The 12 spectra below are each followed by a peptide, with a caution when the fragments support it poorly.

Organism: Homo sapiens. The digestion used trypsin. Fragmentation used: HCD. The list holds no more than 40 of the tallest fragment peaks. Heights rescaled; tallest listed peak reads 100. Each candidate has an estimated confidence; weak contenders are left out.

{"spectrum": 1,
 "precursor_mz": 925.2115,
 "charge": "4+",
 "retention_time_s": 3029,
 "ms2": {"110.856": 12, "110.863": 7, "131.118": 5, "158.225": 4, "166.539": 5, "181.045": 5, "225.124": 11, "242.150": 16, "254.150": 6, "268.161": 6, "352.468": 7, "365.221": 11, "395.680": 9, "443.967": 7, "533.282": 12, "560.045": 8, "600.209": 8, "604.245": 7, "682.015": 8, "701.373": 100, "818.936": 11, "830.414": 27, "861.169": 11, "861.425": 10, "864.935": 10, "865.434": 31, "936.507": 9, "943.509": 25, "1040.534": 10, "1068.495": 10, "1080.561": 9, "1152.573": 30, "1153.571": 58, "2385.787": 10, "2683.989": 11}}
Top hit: LQPPAVLTLEDTDVANGVM[+15.9949]NGHTPMHLEPAPNFR
Chance of being right: 35%
Not ruled out: LQPPAVLTLEDTDVANGVMNGHTPM[+15.9949]HLEPAPNFR 25%
Interpreted peaks (top candidate): [(701.373, "y6"), (830.414, "y7"), (943.509, "y8"), (242.150, "b2"), (533.282, "y4"), (365.221, "int PPAV"), (225.124, "b2-NH3"), (1080.561, "y9")]

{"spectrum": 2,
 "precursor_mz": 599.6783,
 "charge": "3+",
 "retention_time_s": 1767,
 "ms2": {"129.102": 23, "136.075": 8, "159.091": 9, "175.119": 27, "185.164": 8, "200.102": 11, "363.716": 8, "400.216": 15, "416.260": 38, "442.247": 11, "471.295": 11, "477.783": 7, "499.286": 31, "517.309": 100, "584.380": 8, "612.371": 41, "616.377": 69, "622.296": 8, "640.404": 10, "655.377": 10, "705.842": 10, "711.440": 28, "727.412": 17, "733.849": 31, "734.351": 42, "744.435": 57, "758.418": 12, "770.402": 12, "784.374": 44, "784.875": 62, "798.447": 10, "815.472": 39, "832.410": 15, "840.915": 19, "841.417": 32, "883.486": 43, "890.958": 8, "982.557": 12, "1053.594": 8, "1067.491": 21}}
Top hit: LDKLGLGADVAQVTGALR
Chance of being right: 90%
Not ruled out: n/a
Interpreted peaks: [(517.309, "y5"), (616.377, "y6"), (744.435, "y7"), (883.486, "b9"), (815.472, "y8"), (416.260, "y4"), (175.119, "y1"), (727.412, "y7-NH3"), (400.216, "int AQVT"), (982.557, "b10"), (200.102, "int AQ"), (442.247, "b9^2"), (798.447, "y8-NH3"), (640.404, "b6"), (1053.594, "b11"), (363.716, "y7-H2O^2")]

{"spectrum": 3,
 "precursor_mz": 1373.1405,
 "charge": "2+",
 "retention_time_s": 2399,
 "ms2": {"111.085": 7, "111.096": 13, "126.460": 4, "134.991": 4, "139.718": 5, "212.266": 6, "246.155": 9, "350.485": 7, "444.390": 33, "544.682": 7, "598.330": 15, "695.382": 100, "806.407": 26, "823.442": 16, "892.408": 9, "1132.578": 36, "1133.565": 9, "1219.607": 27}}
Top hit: GSASQGPLTEPWAEDSPPDQPPPASAR
Chance of being right: 60%
Not ruled out: n/a
Interpreted peaks: [(695.382, "y7"), (1132.578, "y11"), (1219.607, "y12"), (806.407, "y8-NH3"), (823.442, "y8"), (598.330, "y6"), (246.155, "y2")]

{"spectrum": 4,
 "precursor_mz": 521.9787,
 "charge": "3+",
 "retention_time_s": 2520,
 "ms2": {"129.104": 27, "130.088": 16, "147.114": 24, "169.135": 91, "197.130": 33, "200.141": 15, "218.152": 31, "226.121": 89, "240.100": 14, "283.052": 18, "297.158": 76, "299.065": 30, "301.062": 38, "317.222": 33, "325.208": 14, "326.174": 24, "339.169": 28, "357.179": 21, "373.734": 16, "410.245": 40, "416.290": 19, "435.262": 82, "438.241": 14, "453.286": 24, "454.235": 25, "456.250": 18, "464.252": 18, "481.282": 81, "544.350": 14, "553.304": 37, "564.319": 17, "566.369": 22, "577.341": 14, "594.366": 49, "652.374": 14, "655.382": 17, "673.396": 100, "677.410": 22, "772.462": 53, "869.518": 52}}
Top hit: PQALALTPVEQVVAK
Chance of being right: 99%
Not ruled out: n/a
Interpreted peaks: [(673.396, "y6"), (169.135, "int PV-CO"), (226.121, "b2"), (435.262, "y8^2"), (481.282, "b5"), (297.158, "b3"), (772.462, "y7"), (869.518, "y8"), (594.366, "b6"), (410.245, "b4"), (553.304, "int PVEQV"), (197.130, "int PV"), (317.222, "y3"), (218.152, "y2"), (339.169, "int VEQ-H2O"), (129.104, "y1-H2O"), (454.235, "int PVEQ"), (453.286, "a5"), (147.114, "y1"), (326.174, "int PVE"), (677.410, "b7-H2O"), (566.369, "a6"), (357.179, "int VEQ"), (416.290, "y4"), (464.252, "b5-NH3"), (456.250, "int VEQV"), (655.382, "y6-H2O"), (130.088, "y1-NH3"), (200.141, "y2-H2O"), (652.374, "int PVEQVV"), (544.350, "y5"), (577.341, "b6-NH3")]

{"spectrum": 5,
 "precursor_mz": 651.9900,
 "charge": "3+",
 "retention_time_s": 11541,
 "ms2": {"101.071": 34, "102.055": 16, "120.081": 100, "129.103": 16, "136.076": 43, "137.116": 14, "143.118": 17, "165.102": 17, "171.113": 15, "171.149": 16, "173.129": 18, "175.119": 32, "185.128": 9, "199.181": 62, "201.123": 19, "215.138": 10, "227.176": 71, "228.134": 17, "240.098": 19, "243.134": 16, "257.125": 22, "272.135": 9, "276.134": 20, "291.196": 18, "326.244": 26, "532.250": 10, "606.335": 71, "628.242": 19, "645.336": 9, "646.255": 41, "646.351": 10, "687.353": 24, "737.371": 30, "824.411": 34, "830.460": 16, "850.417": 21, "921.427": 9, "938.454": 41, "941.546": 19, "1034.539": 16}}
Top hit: FQQQLEQ[+0.9840]LNSMGFINR
Chance of being right: 75%
Not ruled out: FQQQLEQLNSMGFINR at M+1 25%
Interpreted peaks (top candidate): [(120.081, "F immonium"), (606.335, "y5"), (938.454, "y8"), (101.071, "Q immonium"), (824.411, "y7"), (175.119, "y1"), (737.371, "y6"), (276.134, "b2"), (102.055, "E immonium"), (532.250, "b4"), (921.427, "y8-NH3"), (645.336, "b5"), (272.135, "y2-NH3")]

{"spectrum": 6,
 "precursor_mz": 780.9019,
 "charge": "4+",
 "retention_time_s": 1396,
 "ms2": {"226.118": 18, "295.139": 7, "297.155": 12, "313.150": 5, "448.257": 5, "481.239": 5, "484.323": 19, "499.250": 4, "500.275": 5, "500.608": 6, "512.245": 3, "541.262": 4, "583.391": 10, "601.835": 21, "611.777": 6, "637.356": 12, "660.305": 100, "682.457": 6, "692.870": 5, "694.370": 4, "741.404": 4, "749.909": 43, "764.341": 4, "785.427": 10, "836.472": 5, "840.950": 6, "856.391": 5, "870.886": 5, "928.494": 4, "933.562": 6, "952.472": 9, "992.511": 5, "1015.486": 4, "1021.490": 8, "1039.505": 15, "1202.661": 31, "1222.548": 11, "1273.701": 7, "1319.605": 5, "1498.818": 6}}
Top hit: VASGPSPGEGISPQSAQAPQAPGDNHVVPVLR at M+1
Chance of being right: 90%
Not ruled out: n/a
Interpreted peaks: [(749.909, "y14^2"), (1202.661, "y11"), (601.835, "y11^2"), (484.323, "y4"), (226.118, "int PQ"), (1039.505, "b12"), (297.155, "b4-H2O"), (637.356, "y12^2"), (785.427, "y15^2"), (583.391, "y5"), (952.472, "b11"), (1021.490, "b12-H2O"), (1273.701, "y12"), (295.139, "int SPQ-H2O"), (500.608, "y14^3 isotope"), (933.562, "y8"), (682.457, "y6"), (1498.818, "y14"), (840.950, "y16-NH3^2"), (500.275, "y14^3"), (692.870, "y13-NH3^2"), (313.150, "int SPQ"), (481.239, "b6-H2O"), (992.511, "y19^2"), (928.494, "y18^2"), (541.262, "int PGEGIS"), (499.250, "b6"), (694.370, "y20^3"), (512.245, "int PQSAQ")]

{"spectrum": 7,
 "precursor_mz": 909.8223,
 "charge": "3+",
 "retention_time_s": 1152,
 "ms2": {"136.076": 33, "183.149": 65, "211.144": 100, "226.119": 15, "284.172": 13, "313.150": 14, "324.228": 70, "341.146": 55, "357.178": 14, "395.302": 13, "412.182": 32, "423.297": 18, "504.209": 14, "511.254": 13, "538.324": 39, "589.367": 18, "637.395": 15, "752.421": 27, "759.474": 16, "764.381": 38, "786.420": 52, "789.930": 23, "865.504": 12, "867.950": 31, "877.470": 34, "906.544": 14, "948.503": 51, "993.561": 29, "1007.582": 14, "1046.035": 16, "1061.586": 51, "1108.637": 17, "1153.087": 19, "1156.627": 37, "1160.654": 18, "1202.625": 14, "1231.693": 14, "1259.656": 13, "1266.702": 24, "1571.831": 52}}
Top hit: PLLVDVDLQYPQDAVLALTQNHHK
Chance of being right: 99%
Not ruled out: n/a
Interpreted peaks: [(211.144, "b2"), (324.228, "b3"), (183.149, "a2"), (341.146, "int PQD"), (786.420, "y14^2"), (1571.831, "y14"), (1061.586, "y9"), (948.503, "y8"), (538.324, "b5"), (764.381, "y6"), (1156.627, "b10"), (877.470, "y7"), (136.076, "Y immonium"), (412.182, "int PQDA"), (867.950, "y15^2"), (993.561, "b9"), (752.421, "b7"), (1153.087, "y20^2"), (423.297, "b4"), (1160.654, "y10"), (1046.035, "y18^2"), (637.395, "b6"), (226.119, "int PQ"), (504.209, "int YPQD"), (1202.625, "y21^2"), (357.178, "int DLQ"), (1231.693, "y11"), (395.302, "a4"), (284.172, "y2"), (511.254, "int PQDAV"), (865.504, "b8")]

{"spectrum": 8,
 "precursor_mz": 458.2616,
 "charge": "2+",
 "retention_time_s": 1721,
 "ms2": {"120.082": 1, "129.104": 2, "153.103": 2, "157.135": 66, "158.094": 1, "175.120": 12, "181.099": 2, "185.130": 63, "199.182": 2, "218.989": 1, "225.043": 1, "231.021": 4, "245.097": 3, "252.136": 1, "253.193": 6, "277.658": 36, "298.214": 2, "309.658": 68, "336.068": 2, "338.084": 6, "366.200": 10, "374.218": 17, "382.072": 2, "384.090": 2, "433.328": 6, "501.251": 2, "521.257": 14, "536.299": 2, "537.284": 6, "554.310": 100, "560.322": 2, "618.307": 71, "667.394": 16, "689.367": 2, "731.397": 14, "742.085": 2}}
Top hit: ALLPM[+15.9949]AQR
Chance of being right: 99%
Not ruled out: n/a
Interpreted peaks: [(554.310, "y5-CH4SO"), (618.307, "y5"), (309.658, "y5^2"), (157.135, "a2"), (185.130, "b2"), (277.658, "y5-CH4SO^2"), (374.218, "y3"), (667.394, "y6-CH4SO"), (731.397, "y6"), (521.257, "y4"), (175.120, "y1"), (366.200, "y6^2"), (245.097, "int PM[+15.9949]"), (298.214, "b3"), (158.094, "y1-NH3")]

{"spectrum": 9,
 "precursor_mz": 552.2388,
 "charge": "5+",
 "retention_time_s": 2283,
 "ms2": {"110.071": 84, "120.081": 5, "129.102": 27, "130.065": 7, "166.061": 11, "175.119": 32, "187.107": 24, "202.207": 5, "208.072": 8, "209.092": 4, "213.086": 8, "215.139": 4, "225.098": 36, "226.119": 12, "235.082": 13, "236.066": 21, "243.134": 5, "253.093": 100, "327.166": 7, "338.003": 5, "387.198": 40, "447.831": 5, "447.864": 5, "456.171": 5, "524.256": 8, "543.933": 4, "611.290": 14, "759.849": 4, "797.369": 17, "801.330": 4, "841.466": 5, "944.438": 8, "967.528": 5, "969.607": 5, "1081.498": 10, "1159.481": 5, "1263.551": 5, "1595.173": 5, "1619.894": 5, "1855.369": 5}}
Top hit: DHPDENKDVSTEN[+0.9840]GHHFWSHPDR
Chance of being right: 75%
Not ruled out: DHPDEN[+0.9840]KDVSTENGHHFWSHPDR 15%
Interpreted peaks (top candidate): [(253.093, "b2"), (110.071, "H immonium"), (387.198, "y3"), (225.098, "a2"), (175.119, "y1"), (187.107, "int VS"), (797.369, "y6"), (611.290, "y5"), (235.082, "b2-H2O"), (1081.498, "y8"), (944.438, "y7"), (213.086, "int PD"), (524.256, "y4"), (120.081, "F immonium"), (456.171, "int PDEN")]

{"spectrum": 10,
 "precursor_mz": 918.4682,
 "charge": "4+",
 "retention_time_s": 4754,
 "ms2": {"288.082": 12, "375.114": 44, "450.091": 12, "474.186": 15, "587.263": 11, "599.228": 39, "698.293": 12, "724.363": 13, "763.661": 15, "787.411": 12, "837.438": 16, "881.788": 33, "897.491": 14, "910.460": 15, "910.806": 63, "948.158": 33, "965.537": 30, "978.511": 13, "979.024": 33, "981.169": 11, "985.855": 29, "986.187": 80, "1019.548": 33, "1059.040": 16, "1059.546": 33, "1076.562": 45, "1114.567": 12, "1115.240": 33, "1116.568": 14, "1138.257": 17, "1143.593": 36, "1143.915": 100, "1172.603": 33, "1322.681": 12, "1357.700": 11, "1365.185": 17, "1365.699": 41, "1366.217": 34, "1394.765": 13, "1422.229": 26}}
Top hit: EISDGDVIISGNKNLC[+57.0215]YANTINWKKLFGTSGQK
Chance of being right: 90%
Not ruled out: n/a
Interpreted peaks: [(986.187, "y26^3 isotope"), (375.114, "int SDGD"), (599.228, "b6-H2O"), (1143.593, "y31^3"), (948.158, "y25^3"), (965.537, "y9"), (985.855, "y26^3"), (1365.185, "y24^2"), (837.438, "y8"), (910.460, "y24^3"), (724.363, "y7"), (978.511, "y17^2"), (288.082, "int DGD"), (698.293, "b7-H2O"), (1114.567, "y30^3")]

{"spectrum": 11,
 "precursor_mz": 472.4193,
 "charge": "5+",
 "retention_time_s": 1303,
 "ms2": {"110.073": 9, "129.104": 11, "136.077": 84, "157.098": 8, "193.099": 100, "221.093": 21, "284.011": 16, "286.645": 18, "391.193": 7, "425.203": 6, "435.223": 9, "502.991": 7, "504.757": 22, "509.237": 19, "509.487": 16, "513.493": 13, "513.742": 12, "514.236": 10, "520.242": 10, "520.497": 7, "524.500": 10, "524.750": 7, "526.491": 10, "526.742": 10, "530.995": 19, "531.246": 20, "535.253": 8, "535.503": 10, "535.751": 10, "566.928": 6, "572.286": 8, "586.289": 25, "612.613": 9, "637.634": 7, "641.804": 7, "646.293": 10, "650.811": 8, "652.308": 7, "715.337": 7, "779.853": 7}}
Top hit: GYSPTHREEEYGKN[+0.9840]HHNSSK
Chance of being right: 35%
Not ruled out: GYSPTHREEEYGKNHHNSSK at M+1 20%; GYSPTHR[+0.9840]EEEYGKNHHNSSK 5%
Interpreted peaks (top candidate): [(193.099, "a2"), (136.077, "Y immonium"), (221.093, "b2"), (286.645, "y5^2"), (129.104, "y1-H2O"), (520.242, "b9-H2O^2"), (435.223, "y4"), (110.073, "H immonium"), (572.286, "y5"), (391.193, "b7-H2O^2")]

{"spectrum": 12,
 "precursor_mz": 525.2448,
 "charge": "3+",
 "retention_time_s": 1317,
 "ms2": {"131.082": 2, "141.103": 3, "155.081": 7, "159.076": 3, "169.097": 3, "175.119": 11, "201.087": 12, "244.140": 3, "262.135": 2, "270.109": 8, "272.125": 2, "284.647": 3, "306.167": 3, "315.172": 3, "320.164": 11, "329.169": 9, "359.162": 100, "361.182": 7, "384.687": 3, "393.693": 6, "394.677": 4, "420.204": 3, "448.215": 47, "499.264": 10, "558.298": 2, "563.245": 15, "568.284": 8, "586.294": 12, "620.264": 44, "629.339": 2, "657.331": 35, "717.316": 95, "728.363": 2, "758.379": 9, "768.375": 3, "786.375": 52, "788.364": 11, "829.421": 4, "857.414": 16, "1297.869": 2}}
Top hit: SRSPASAEAPGDSGER
Chance of being right: 99%
Not ruled out: n/a
Interpreted peaks: [(359.162, "y7^2"), (717.316, "y7"), (786.375, "b8"), (448.215, "y4"), (620.264, "y6"), (657.331, "b7"), (857.414, "b9"), (563.245, "y5"), (586.294, "b6"), (201.087, "int AE"), (320.164, "b7-H2O^2"), (175.119, "y1"), (499.264, "b5"), (758.379, "a8"), (329.169, "b7^2"), (270.109, "int PGD"), (568.284, "b6-H2O"), (361.182, "y3"), (155.081, "int PG"), (393.693, "b8^2"), (394.677, "y8^2"), (829.421, "a9"), (141.103, "int PA-CO"), (420.204, "b9-H2O^2"), (284.647, "b6-H2O^2"), (159.076, "int AS"), (169.097, "int PA"), (384.687, "b8-H2O^2"), (244.140, "b2"), (629.339, "a7"), (272.125, "int AEA"), (131.082, "int AS-CO"), (558.298, "a6")]